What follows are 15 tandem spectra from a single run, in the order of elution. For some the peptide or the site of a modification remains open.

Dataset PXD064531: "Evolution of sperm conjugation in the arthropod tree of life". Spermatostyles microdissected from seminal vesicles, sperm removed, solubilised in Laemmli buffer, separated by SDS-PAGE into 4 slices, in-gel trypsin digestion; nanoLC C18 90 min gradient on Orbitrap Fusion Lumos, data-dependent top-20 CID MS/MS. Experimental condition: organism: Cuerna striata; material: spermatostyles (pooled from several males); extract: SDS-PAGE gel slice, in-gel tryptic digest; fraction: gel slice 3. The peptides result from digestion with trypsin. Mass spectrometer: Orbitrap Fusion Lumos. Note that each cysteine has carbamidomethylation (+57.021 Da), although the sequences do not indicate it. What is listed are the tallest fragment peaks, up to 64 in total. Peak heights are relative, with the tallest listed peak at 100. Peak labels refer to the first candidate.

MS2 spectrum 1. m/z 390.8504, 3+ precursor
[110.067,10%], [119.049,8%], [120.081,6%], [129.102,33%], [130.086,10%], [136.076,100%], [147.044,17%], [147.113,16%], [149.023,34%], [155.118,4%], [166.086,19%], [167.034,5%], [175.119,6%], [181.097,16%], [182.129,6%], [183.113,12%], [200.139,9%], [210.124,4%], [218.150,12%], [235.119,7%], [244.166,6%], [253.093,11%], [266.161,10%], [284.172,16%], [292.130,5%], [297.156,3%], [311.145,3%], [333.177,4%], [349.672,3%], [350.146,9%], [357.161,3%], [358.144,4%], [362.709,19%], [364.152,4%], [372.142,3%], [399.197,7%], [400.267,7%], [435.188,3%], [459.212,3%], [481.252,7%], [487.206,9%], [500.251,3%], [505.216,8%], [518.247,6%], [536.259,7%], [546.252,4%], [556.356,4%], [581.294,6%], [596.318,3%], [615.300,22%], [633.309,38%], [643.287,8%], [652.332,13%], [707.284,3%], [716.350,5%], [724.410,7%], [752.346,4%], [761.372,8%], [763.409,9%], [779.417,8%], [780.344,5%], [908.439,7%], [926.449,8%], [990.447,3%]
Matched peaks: 136.076 imm. Y; 633.309 y5; 129.102 y1-H2O; 615.300 y5-H2O; 147.113 y1; 284.172 y2; 266.161 y2-H2O; 130.086 y1-NH3; 350.146 int(PHD); 487.206 int(PHDH); 536.259 y4; 399.197 y3; 518.247 y4-H2O; 780.344 y6; 292.130 b2; 716.350 y6-CH4SO; 990.447 y8-NH3; 435.188 b7-H2O 2+
Suggested sequence: YQVM[Oxidation]PHDHK
Certainty: secure, 99%
Formula: C51H75N15O15S; Calculated mass: 1169.5288 Da; Error: +0.5 ppm; Matched intensity: 46%; Protein match: Multifunctional fusion protein (g.33760, A0A1B6GJ23); Residues the ladder does not order: Y1-Q2

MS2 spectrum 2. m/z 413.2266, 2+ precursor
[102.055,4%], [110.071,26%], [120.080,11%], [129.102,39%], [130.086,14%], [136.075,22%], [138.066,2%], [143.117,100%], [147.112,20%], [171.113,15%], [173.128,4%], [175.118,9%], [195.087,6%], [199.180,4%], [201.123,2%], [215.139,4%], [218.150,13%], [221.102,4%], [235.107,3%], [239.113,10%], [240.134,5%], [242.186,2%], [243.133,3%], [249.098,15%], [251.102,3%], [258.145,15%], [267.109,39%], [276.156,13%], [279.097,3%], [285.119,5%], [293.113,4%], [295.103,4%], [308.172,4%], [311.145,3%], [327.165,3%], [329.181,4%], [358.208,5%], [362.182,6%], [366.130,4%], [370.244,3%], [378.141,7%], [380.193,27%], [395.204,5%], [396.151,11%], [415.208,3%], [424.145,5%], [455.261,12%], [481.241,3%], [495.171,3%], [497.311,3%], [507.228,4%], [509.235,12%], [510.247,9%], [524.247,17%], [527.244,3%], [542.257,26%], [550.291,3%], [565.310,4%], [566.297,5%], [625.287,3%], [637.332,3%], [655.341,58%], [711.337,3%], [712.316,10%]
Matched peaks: 143.117 a2; 655.341 y5; 129.102 y1-H2O; 267.109 int(EH); 380.193 int(LEH); 110.071 imm. H; 542.257 y4; 147.112 y1; 524.247 y4-H2O; 171.113 b2; 249.098 int(EH-H2O); 258.145 y2-H2O; 130.086 y1-NH3; 276.156 y2; 509.235 int(LEHE); 396.151 int(EHE); 239.113 int(EH-CO); 378.141 int(EHE-H2O); 362.182 int(LEH-H2O); 395.204 y3-H2O; 215.139 int(LE-CO); 102.055 imm. E; 637.332 y5-H2O; 243.133 int(LE)
Suggested sequence: GLLEHEK
Certainty: uncertain, 60%

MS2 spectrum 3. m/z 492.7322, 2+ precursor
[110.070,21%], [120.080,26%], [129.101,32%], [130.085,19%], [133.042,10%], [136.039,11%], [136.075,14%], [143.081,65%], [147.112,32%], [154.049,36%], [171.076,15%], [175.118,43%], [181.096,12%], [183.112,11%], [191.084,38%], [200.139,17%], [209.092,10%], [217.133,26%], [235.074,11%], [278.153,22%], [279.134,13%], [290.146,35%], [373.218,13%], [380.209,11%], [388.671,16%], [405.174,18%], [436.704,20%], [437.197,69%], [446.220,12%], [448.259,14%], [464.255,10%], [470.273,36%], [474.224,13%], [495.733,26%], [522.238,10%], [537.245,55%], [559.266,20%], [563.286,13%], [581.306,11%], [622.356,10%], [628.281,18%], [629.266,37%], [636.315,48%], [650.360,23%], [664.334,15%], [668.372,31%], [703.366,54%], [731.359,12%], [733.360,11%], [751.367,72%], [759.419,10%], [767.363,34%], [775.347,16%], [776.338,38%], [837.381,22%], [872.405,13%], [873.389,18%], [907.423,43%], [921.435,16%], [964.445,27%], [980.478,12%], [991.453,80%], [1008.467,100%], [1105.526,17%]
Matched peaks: 537.245 y4; 636.315 y5; 175.118 y1; 120.080 imm. F; 133.042 imm. C(cam)
Suggested sequence: GSGFVTTCR
Certainty: probable, 90%
Formula: C40H65N13O14S; Calculated mass: 983.4495 Da; Error: +0.4 ppm; Matched intensity: 11%; Protein match: alkaline phosphatase (g.32916, A0A1B6H2P8); Residues the ladder does not order: G1-F4, T6-C8
Apparently also in the isolation window: SM[Oxidation]STDGLMK [z=2] - 147.112 y1; 235.074 b2; 278.153 y2; 448.259 y4; 563.286 y5; 664.334 y6; 751.367 y7

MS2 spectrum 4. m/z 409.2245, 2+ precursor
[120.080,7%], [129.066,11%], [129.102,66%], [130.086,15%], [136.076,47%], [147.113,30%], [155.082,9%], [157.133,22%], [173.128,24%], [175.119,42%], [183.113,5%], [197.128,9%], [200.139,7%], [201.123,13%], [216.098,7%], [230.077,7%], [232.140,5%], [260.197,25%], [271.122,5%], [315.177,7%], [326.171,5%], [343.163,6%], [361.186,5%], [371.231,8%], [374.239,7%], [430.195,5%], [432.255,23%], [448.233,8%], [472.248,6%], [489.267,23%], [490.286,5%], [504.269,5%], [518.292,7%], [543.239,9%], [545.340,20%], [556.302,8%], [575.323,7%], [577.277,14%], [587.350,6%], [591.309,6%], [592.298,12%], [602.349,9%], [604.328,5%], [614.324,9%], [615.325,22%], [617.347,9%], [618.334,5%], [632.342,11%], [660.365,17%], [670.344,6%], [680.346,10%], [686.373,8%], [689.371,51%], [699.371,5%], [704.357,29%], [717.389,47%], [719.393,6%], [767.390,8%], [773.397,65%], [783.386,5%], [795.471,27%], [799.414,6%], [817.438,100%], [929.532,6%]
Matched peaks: 817.438 parent; 129.102 y1-H2O; 147.113 y1; 260.197 y2; 489.267 y4; 130.086 y1-NH3; 129.066 b2; 602.349 y5; 216.098 b3; 374.239 y3
Suggested sequence: GASLDNIK
Certainty: secure, 99%
Formula: C34H60N10O13; Calculated mass: 816.4341 Da; Error: +0.4 ppm; Matched intensity: 29%; Residues the ladder does not order: G1-A2

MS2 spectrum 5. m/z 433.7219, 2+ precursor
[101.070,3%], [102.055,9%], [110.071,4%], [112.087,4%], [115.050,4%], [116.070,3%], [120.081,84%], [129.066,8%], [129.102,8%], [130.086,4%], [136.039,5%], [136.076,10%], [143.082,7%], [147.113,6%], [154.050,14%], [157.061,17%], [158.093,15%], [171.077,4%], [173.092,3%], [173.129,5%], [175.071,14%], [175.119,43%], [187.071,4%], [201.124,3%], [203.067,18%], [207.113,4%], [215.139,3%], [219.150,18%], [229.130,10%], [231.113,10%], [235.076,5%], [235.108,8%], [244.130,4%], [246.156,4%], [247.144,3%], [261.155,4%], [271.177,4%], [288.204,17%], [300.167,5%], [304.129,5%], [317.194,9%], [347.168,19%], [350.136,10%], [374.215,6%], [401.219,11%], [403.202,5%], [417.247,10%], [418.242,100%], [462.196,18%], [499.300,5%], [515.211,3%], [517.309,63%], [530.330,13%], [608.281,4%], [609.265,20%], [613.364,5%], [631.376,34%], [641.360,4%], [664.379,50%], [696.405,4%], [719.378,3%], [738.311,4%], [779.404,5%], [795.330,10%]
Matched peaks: 418.242 y4; 120.081 imm. F; 517.309 y5; 664.379 y6; 175.119 y1; 219.150 int(FV-CO); 203.067 b2; 158.093 y1-NH3; 175.071 a2; 401.219 y4-NH3; 350.136 b3; 229.130 y2-NH3; 317.194 y3; 143.082 int(AA); 300.167 y3-NH3; 173.129 int(VT-CO); 779.404 y7; 499.300 y5-H2O; 246.156 y2; 244.130 int(TAA); 112.087 imm. R-NH3; 247.144 int(FV); 173.092 int(TA); 201.124 int(VT)
Suggested sequence: SDFVTAAR
Certainty: secure, 99%
Formula: C37H59N11O13; Calculated mass: 865.4294 Da; Error: -0.2 ppm; Matched intensity: 60%; Residues the ladder does not order: none

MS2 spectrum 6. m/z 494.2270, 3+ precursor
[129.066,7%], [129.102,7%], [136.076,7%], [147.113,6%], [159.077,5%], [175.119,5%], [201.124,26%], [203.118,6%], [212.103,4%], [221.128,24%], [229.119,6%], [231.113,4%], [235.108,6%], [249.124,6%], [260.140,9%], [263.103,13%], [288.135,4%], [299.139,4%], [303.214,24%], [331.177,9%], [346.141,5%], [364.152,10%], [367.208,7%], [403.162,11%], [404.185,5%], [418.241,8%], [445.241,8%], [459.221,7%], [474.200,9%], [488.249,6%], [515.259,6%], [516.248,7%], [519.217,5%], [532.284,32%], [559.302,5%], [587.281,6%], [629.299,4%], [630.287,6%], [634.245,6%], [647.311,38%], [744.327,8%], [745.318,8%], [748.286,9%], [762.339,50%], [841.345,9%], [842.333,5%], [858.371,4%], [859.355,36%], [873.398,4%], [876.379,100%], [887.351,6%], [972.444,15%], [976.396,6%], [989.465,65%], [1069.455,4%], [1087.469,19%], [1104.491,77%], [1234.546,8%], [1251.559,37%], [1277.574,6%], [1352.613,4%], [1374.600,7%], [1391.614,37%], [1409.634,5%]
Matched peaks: 876.379 y7; 1104.491 y9; 989.465 y8; 762.339 y6; 647.311 y5; 1391.614 y12-H2O; 1251.559 y10; 859.355 y7-NH3; 532.284 y4; 201.124 int(DL-CO); 221.128 int(TF-CO); 303.214 y2; 1087.469 y9-NH3; 972.444 y8-NH3; 263.103 int(FD); 364.152 int(TFD); 474.200 b5-H2O; 745.318 y6-NH3; 744.327 y6-H2O; 418.241 y3; 129.102 y1-H2O; 129.066 b2; 515.259 y4-NH3; 235.108 int(FD-CO); 147.113 y1; 249.124 int(TF); 587.281 b6-H2O; 630.287 y5-NH3; 229.119 int(DL); 1409.634 y12; 159.077 int(GT); 346.141 int(TFD-H2O); 231.113 int(TF-H2O); 1352.613 y11; 629.299 y5-H2O; 212.103 b3-H2O; 858.371 y7-H2O
Suggested sequence: AGTFDLNDDNDRK
Certainty: secure, 99%
Formula: C60H93N19O25; Calculated mass: 1479.6590 Da; Error: +0.1 ppm; Matched intensity: 81%; Residues the ladder does not order: none

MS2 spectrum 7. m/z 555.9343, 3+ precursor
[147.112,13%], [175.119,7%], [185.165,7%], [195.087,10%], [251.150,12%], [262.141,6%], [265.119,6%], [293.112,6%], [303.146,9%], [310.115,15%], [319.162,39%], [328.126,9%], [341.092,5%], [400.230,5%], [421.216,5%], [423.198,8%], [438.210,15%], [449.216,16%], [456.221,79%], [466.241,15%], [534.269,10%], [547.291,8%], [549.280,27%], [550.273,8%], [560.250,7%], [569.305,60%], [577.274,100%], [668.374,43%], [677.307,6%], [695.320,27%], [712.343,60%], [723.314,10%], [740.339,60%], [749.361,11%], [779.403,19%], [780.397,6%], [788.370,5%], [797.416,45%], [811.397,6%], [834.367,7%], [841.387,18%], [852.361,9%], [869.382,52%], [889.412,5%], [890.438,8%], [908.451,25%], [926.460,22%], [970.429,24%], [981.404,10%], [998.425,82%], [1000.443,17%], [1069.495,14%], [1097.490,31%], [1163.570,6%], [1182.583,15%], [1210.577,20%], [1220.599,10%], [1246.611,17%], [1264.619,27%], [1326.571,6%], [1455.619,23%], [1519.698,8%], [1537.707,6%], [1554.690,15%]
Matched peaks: 577.274 b4; 998.425 b7; 456.221 y4; 740.339 b5; 569.305 y5; 712.343 a5; 869.382 b6; 797.416 y7; 668.374 y6; 319.162 y3; 1097.490 b8; 549.280 a4; 908.451 y8-H2O; 970.429 a7; 926.460 y8; 1210.577 b9; 779.403 y7-H2O; 841.387 a6; 449.216 b3; 310.115 int(HGD); 1182.583 a9; 438.210 y4-H2O; 1069.495 a8; 147.112 y1; 251.150 int(LH); 195.087 int(HG); 723.314 b5-NH3; 981.404 b7-NH3; 303.146 b2-NH3; 852.361 b6-NH3; 423.198 int(LHGD); 560.250 b4-NH3; 262.141 y2; 293.112 int(YE); 265.119 int(YE-CO); 780.397 y7-NH3; 421.216 a3
Suggested sequence: YREQYEEVLHGDK
Certainty: secure, 99%
Formula: C73H108N20O25; Calculated mass: 1664.7794 Da; Error: +1.0 ppm; Matched intensity: 78%; Protein match: Uncharacterized protein (g.21069, A0A1B6ENF8); Residues the ladder does not order: Y1-E3

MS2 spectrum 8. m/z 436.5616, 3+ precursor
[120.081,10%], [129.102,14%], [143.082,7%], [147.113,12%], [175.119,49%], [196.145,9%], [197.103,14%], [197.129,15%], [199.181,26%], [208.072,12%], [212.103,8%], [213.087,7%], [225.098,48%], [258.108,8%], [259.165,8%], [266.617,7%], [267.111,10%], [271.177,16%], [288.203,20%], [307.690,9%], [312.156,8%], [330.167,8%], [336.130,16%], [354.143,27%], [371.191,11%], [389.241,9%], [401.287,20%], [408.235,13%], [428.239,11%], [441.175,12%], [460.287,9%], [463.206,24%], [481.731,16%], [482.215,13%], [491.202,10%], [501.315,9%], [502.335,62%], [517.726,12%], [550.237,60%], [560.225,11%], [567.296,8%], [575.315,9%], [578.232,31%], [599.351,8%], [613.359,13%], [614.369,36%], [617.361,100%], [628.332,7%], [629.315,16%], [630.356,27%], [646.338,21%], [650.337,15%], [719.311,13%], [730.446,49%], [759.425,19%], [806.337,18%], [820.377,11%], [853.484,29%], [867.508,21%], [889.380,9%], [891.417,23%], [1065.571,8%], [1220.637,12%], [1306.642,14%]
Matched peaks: 617.361 y5; 502.335 y4; 550.237 a5; 175.119 y1; 730.446 y6; 225.098 b2; 578.232 b5; 354.143 b3; 867.508 y7; 401.287 y3; 288.203 y2; 806.337 b7; 271.177 y2-NH3; 336.130 b3-H2O; 197.103 a2; 1220.637 y10; 441.175 b4; 560.225 b5-H2O; 491.202 int(HESH); 267.111 int(HE); 889.380 b8-H2O; 330.167 int(LDT); 1065.571 y9-H2O; 312.156 int(LDT-H2O); 599.351 y5-H2O
Suggested sequence: SHESHLDTLLR
Certainty: secure, 99%
Formula: C55H90N18O19; Calculated mass: 1306.6630 Da; Error: +0.0 ppm; Matched intensity: 55%; Protein match: Aminopeptidase (g.39303, A0A1B6FHQ9); Residues the ladder does not order: none

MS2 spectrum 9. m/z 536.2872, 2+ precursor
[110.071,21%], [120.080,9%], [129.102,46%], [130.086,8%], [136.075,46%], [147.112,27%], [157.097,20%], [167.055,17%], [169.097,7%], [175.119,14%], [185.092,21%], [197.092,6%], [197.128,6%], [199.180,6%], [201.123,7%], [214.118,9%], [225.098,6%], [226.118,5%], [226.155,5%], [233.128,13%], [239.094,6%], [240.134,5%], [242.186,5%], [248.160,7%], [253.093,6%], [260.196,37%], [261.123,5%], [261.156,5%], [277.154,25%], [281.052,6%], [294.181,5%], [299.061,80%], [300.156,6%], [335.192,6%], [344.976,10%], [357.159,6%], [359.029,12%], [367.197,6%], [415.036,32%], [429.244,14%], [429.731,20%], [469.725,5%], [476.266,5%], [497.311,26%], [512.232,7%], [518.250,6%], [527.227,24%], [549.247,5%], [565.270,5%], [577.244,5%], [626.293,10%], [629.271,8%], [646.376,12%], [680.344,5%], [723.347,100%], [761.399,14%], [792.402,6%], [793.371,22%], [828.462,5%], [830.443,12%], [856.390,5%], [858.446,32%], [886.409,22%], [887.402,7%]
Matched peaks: 129.102 y1-H2O; 858.446 y8; 147.112 y1; 429.731 y8 2+; 761.399 y7; 646.376 y6; 214.118 b2; 130.086 y1-NH3; 248.160 y2; 197.092 b2-NH3; 476.266 y4
Suggested sequence: VNPDGLEVTK
Certainty: probable, 90%
Formula: C46H78N12O17; Calculated mass: 1070.5608 Da; Error: -0.9 ppm; Matched intensity: 20%; Protein match: T-complex protein 11-like protein 1 (g.37674, A0A1B6FRJ0); Residues the ladder does not order: V1-N2, G5-L6, E7-V8
Apparently also in the isolation window: SPYPVCGYK [z=2] - 185.092 b2; 367.197 y3; 527.227 y4; 626.293 y5; 723.347 y6; 886.409 y7

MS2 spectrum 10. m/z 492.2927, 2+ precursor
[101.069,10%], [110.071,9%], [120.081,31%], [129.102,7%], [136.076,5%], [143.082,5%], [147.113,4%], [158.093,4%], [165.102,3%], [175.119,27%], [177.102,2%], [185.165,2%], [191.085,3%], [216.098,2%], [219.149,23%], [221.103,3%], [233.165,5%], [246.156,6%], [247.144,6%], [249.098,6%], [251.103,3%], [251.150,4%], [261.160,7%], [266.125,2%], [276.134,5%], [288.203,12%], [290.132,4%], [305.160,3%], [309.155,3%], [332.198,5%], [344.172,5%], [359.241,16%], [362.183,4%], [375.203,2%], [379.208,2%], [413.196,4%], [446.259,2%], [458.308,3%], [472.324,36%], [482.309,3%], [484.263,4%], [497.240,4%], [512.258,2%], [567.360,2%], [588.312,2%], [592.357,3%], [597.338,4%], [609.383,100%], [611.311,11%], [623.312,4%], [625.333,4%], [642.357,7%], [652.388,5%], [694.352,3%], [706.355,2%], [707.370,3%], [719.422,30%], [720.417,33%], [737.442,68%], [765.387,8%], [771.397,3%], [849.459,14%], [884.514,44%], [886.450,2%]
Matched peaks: 609.383 y5; 737.442 y6; 884.514 y7; 472.324 y4; 720.417 b6-H2O; 120.081 imm. F; 175.119 y1; 219.149 a2; 359.241 y3; 110.071 imm. H; 247.144 b2; 246.156 y2; 276.134 int(FQ); 251.150 int(HL); 158.093 y1-NH3; 413.196 int(FQH); 592.357 y5-NH3; 266.125 int(QH); 375.203 b3; 379.208 int(QHL); 512.258 b4
Suggested sequence: VFQHLLAR
Certainty: secure, 99%
Formula: C46H74N14O10; Calculated mass: 982.5712 Da; Error: -0.4 ppm; Matched intensity: 66%; Protein match: FAS1 domain-containing protein (g.37768, A0A1B6ETK5); Residues the ladder does not order: none

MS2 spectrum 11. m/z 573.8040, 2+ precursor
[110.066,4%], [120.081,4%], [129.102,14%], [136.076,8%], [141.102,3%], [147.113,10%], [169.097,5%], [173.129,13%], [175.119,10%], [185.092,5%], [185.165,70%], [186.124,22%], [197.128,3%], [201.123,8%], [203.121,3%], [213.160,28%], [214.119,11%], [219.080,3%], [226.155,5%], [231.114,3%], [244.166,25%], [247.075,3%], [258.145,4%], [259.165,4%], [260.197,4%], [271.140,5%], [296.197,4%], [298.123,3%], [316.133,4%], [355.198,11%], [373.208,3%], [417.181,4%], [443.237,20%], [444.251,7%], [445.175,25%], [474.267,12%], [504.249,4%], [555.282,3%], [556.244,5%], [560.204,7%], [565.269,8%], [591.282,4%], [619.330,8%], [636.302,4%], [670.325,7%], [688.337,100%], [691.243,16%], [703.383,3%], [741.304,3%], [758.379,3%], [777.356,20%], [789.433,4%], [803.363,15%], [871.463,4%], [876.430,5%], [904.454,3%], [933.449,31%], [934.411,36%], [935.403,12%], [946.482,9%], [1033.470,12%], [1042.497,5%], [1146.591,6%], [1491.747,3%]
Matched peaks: 129.102 y1-H2O; 147.113 y1; 871.463 b8; 258.145 y2-H2O; 758.379 b7
Suggested sequence: KVQADSELEK
Certainty: favoured, 70%
Competing matches: ELERLTEEK (outside chance, 5%)

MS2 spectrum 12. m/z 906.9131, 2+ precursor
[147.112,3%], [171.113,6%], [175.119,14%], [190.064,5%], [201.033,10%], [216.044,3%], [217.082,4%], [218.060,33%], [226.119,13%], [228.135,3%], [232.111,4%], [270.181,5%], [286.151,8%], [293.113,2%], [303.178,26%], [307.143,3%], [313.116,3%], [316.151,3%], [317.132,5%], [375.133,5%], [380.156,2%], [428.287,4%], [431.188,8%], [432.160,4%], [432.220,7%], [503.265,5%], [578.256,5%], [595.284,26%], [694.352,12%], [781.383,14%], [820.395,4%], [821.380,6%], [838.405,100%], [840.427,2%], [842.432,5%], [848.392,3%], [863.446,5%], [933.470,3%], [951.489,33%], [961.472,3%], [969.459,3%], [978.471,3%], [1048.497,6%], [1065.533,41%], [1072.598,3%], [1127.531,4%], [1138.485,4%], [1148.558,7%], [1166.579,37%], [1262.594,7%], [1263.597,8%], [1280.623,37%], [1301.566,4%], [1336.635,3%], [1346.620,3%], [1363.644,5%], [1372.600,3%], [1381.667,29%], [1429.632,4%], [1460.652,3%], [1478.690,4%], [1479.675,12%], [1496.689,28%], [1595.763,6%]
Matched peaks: 838.405 y7; 1065.533 y9; 1166.579 y10; 1280.623 y11; 951.489 y8; 218.060 b2; 1381.667 y12; 1496.689 y13; 303.178 y2; 595.284 y4; 781.383 y6; 175.119 y1; 694.352 y5; 1479.675 y13-NH3; 431.188 int(TNTN); 286.151 y2-NH3; 1263.597 y11-NH3; 432.220 y3; 1595.763 y14; 1048.497 y9-NH3; 821.380 y7-NH3; 171.113 int(IG); 190.064 a2; 578.256 y4-NH3; 375.133 int(CVD); 820.395 y7-H2O; 1478.690 y13-H2O; 217.082 int(DT); 316.151 int(VDT); 933.470 y8-H2O; 228.135 int(NI); 293.113 int(YE)
Suggested sequence: GCVDTNTNIGSVYEQR
Certainty: secure, 99%
Formula: C73H117N23O29S; Calculated mass: 1811.8108 Da; Error: +0.5 ppm; Matched intensity: 80%; Protein match: Uncharacterized protein (g.16397, A0A1B6FN05); Residues the ladder does not order: G1-C2

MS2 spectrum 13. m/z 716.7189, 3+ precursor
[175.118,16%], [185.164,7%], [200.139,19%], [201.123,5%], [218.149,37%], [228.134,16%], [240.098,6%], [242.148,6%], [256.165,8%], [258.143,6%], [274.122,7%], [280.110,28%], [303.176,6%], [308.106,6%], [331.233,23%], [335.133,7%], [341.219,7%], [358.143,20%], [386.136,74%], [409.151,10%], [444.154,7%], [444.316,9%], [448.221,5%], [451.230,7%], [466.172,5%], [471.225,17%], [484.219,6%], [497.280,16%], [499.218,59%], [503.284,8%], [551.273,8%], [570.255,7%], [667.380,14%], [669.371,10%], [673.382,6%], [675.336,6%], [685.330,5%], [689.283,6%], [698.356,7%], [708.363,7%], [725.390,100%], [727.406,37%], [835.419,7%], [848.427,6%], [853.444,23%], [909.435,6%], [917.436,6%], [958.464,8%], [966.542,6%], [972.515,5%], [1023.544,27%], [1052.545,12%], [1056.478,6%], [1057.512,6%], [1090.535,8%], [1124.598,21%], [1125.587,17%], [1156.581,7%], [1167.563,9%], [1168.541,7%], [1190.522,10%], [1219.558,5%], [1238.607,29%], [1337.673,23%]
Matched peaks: 727.406 y6; 1238.607 y11; 1337.673 y12; 175.118 y1; 1052.545 y9; 1167.563 y10; 256.165 b3; 303.176 y2
Suggested sequence: VGVIQNSIVADTSHPVVEQR
Certainty: probable, 90%
Formula: C92H154N28O31; Calculated mass: 2147.1335 Da; Error: +0.6 ppm; Matched intensity: 15%; Residues the ladder does not order: V1-V3, I4-I8, T12-H14, P15-E18

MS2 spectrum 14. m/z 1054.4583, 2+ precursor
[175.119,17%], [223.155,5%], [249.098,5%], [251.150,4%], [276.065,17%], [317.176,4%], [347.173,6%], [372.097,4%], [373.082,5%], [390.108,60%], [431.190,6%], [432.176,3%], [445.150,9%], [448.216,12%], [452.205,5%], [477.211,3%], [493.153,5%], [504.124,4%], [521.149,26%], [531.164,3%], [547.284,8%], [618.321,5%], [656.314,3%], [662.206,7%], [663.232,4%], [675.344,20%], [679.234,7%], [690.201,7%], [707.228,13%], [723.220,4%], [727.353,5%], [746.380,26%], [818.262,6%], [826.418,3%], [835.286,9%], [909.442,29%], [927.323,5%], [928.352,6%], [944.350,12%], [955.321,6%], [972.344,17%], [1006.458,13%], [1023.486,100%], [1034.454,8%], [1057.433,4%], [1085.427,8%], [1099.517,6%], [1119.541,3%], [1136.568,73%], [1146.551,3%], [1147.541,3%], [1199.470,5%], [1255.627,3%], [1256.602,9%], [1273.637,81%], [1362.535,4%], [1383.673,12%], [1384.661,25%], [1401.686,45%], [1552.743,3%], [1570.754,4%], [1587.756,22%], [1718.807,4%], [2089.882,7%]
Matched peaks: 1023.486 y10; 1273.637 y12; 1136.568 y11; 390.108 b3; 1401.686 y13; 909.442 y9; 521.149 b4; 746.380 y8; 1384.661 y13-NH3; 1587.756 y14; 675.344 y7; 175.119 y1; 276.065 b2; 972.344 b7; 707.228 b5; 1006.458 y10-NH3; 448.216 y4; 1383.673 y13-H2O; 944.350 a7; 835.286 b6; 1256.602 y12-NH3; 547.284 y5; 1085.427 b8; 679.234 a5; 690.201 b5-NH3; 431.190 y4-NH3; 955.321 b7-NH3; 818.262 b6-NH3; 223.155 int(HI-CO); 452.205 int(WQH); 1199.470 b9; 618.321 y6; 373.082 b3-NH3; 493.153 a4; 1057.433 a8; 1570.754 y14-NH3; 251.150 int(HI); 372.097 b3-H2O; 1362.535 b10; 504.124 b4-NH3; 1718.807 y15; 1255.627 y12-H2O; 1119.541 y11-NH3
Suggested sequence: CDNMWQHINYAGAVTGDR
Certainty: secure, 99%
Formula: C88H130N28O29S2; Calculated mass: 2106.9000 Da; Error: +1.0 ppm; Matched intensity: 88%; Residues the ladder does not order: C1-D2, T15-D17

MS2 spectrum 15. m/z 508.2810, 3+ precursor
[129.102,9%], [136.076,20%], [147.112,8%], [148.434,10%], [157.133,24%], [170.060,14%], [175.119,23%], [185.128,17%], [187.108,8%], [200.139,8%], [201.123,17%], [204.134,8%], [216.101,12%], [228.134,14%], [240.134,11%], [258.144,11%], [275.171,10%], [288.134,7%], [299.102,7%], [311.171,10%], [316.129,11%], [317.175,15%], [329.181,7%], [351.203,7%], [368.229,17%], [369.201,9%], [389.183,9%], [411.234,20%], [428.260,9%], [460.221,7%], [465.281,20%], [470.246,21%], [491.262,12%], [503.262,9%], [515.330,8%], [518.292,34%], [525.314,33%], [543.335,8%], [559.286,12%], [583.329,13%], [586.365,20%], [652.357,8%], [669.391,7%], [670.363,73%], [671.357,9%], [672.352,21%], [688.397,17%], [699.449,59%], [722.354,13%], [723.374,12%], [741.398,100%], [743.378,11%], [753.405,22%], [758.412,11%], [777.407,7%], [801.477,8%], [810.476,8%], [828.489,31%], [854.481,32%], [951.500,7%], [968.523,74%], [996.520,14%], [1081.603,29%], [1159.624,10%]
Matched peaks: 518.292 y6; 136.076 imm. Y; 688.397 y8; 722.354 b6; 559.286 b5; 258.144 y3-NH3; 275.171 y3; 129.102 y1-H2O; 801.477 y9; 147.112 y1; 187.108 y2-NH3; 204.134 y2
Suggested sequence: VPYQAYLGIGSVAGK
Certainty: secure, 99%
Formula: C71H111N17O20; Calculated mass: 1521.8191 Da; Error: +1.3 ppm; Matched intensity: 14%; Residues the ladder does not order: V1-A5, G8-I9, G10-V12